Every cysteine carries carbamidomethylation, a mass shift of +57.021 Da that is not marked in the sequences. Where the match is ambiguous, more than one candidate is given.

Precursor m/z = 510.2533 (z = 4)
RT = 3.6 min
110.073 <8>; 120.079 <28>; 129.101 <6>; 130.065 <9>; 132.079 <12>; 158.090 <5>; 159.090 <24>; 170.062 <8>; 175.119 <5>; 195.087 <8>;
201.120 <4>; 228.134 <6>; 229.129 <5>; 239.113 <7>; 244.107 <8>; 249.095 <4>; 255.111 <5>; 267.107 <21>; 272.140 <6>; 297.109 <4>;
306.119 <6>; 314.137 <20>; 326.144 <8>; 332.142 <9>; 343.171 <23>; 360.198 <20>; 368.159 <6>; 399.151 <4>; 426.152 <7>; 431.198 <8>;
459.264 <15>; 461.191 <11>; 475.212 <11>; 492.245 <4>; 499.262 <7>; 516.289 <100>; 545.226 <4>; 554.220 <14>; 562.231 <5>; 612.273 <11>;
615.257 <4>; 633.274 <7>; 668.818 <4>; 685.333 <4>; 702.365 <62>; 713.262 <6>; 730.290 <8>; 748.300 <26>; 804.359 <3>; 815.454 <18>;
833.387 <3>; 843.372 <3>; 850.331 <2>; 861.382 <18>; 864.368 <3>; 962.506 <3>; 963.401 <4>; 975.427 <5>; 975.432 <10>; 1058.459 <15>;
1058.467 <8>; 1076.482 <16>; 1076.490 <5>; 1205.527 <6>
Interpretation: GHHETADINTFLWGVANR, 0.99
Modifications: none; Chemical formula: C90H132N28O27; Precursor error: +1.2 ppm; Matched intensity: 77%; Bond coverage: 15 of 17; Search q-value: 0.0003; Precursor neutral mass: 2036.984 Da; Order not shown by the fragments: G1-H2, A16-N17
Peak identities:
  516.289 y5+
  702.365 y6+
  120.079 imm. F
  748.300 b7+
  159.090 imm. W
  343.171 y3-NH3+
  267.107 internal HE
  360.198 y3+
  314.137 b3-H2O+
  861.382 b8+
  815.454 y7+
  1076.482 b10+
  459.264 y4+
  461.191 b4+
  612.273 b11++
  332.142 b3+
  244.107 internal WG
  110.073 imm. H
  431.198 b8++
  730.290 b7-H2O+
  195.087 b2+
  1058.467 b10-H2O+
  239.113 internal HE-CO
  499.262 y5-NH3+
  633.274 b6+
  1205.527 b11-H2O+
  272.140 y2-NH3+
  228.134 internal IN
  368.159 internal HET
  975.427 b9+
  175.119 y1+
  158.090 y1-NH3+
  562.231 b5+
  668.818 b12++
  685.333 y6-NH3+
  615.257 b6-H2O+
  843.372 b8-H2O+
  833.387 a8+
  962.506 y8+

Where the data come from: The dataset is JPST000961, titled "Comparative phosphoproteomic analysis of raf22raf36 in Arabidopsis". The sample derives from Arabidopsis thaliana. Proteins were proteolysed with trypsin. Data were collected on TripleTOF 5600.